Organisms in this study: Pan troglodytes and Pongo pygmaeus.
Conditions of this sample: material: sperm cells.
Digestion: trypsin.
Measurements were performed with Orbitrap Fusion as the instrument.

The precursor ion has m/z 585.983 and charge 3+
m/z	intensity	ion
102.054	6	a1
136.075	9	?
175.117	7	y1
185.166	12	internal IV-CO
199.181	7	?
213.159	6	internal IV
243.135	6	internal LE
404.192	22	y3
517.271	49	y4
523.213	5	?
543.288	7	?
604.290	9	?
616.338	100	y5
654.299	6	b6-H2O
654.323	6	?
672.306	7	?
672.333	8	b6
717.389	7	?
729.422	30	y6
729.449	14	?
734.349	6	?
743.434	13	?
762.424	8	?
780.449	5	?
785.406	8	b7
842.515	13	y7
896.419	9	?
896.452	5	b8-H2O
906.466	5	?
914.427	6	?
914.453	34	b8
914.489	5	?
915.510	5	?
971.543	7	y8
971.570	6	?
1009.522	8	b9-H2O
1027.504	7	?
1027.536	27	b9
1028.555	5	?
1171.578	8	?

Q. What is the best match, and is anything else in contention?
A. {"EKGDLELEIIVLNDR": 0.99}

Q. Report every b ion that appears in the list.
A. b6, b7, b8 and b9.